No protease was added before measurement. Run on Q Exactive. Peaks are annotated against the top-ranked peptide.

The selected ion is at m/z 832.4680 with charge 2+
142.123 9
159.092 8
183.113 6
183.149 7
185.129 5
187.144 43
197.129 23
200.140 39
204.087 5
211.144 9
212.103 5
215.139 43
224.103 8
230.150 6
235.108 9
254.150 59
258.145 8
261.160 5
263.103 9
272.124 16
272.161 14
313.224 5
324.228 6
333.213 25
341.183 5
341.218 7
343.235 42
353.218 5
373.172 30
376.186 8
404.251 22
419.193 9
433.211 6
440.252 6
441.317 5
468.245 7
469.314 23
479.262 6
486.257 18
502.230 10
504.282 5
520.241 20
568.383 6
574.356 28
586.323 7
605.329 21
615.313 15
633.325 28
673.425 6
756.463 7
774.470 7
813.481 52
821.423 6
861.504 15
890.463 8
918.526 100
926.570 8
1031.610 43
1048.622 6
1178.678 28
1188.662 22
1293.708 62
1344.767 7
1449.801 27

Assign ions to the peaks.
333.21 -> y3, 404.25 -> y4, 574.36 -> y6, 673.43 -> y7, 774.47 -> y8, 861.50 -> y9, 918.53 -> y10, 1031.61 -> y11, 1178.68 -> y12, 1293.71 -> y13, 1449.80 -> y15, 215.14 -> b2, 272.16 -> b3, 486.26 -> b5, 633.33 -> b6, 890.46 -> b9, 756.46 -> y8-H2O, 197.13 -> b2-H2O, 254.15 -> b3-H2O, 353.22 -> b4-H2O, 468.25 -> b5-H2O, 615.31 -> b6-H2O, 187.14 -> a2, 605.33 -> a6, 185.13 -> LA internal, 200.14 -> AK internal, 235.11 -> DF-CO internal, 258.15 -> TGV internal, 261.16 -> FI internal, 263.10 -> DF internal, 272.12 -> GVD internal, 313.22 -> LAK internal, 341.22 -> VGLA internal, 373.17 -> TGVD internal, 376.19 -> DFI internal, 419.19 -> GVDF internal, 433.21 -> DFIG internal

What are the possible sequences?
1. ITGVDFIGSTVGLAKVS, probability 99%

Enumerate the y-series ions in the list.
y3, y4, y6, y7, y8, y9, y10, y11, y12, y13 and y15.